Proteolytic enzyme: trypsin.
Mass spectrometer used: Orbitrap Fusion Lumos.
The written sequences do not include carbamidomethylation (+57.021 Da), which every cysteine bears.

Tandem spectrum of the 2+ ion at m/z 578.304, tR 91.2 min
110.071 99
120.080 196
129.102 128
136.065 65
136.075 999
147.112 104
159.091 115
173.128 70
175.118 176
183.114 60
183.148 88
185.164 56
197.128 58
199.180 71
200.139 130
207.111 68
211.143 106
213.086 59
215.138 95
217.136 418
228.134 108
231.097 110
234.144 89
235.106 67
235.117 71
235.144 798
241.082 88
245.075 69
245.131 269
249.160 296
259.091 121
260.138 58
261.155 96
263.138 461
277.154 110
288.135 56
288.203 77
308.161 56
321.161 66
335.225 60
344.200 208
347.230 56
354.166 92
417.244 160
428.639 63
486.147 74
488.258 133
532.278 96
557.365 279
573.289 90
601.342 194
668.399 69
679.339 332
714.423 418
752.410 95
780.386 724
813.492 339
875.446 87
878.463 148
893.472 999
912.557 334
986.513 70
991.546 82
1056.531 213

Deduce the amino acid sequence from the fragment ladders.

Charge 2+ and m/z 578.304 put the neutral mass of the precursor at 1154.593 Da.

Start at 19.018 (water plus a proton) and follow the y series from the C-terminus:
y1 175.118: +156.100 = R
y2 288.203: +113.085 = L/I
y3 417.244: +129.041 = E
y4 532.278: +115.034 = D
y5 679.339: +147.061 = F
y6 780.386: +101.047 = T
y7 893.472: +113.086 = L/I
y8 1056.531: +163.059 = Y
Last y ion to whole peptide (MH+): 99.07 = V

We match the spectrum to VYLTFDELR, calculated mass 1154.597 Da. The masses do not tell L from I, so that choice is not read from the ladders.

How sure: 0.99
Fragment ions:
imm F	120.08
imm Y	136.08
y(1)	175.12
LT-18 internal	197.13
LT internal	215.14
a(2)	235.14
DE internal	245.08
b(2)-18	245.13
YL-28 internal	249.16
b(2)	263.14
YL internal	277.15
y(2)	288.20
y(3)	417.24
y(4)	532.28
y(5)	679.34
y(6)	780.39
y(7)	893.47
y(8)	1056.53